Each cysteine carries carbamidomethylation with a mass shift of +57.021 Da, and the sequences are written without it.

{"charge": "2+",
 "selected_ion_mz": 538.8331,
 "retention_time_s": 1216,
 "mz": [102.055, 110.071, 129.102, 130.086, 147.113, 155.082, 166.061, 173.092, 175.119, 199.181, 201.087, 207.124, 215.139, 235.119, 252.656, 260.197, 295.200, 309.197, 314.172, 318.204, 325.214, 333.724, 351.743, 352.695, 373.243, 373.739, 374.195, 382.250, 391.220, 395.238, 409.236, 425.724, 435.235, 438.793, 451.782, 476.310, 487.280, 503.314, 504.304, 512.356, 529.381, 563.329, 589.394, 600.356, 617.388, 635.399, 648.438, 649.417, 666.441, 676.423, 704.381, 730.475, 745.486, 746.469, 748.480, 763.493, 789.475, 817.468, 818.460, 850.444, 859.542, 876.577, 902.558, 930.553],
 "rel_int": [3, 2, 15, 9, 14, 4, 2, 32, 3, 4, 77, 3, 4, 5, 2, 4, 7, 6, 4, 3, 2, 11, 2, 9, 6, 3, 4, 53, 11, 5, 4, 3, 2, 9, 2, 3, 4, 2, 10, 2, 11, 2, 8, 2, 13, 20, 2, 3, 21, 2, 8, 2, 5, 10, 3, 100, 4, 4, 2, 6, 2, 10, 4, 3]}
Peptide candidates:
#1 AELPHRIIK [near certain]
Modified residues: none | Theoretical neutral mass: 1075.6502 Da | Mass error: +1.3 ppm | Matched intensity: 80% | Backbone bonds with an ion: 8 of 8 | Neutral mass: 1075.652 Da | Order taken from the database: none
What each peak is: immonium E (102.055), immonium H (110.071), y1-H2O (129.102), y1-NH3 (130.086), y1 (147.113), a2 (173.092), b2 (201.087), int PH-CO (207.124), int PH (235.119), y2 (260.197), b3 (314.172), y5-NH3++ (325.214), y5++ (333.724), b6++ (352.695), y6-NH3++ (373.739), y6++ (382.250), int PHR (391.220), b7++ (409.236), y7++ (438.793), y8++ (503.314), int LPHR (504.304), y4-NH3 (512.356), y4 (529.381), int PHRII (617.388), y5-NH3 (649.417), y5 (666.441), b6 (704.381), y6-NH3 (746.469), y6 (763.493), a7 (789.475), b7 (817.468), y7 (876.577), a8 (902.558), b8 (930.553)

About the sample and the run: The sample: run type: standard. The data were collected using HCD fragmentation. Sample: chemically synthesised peptides.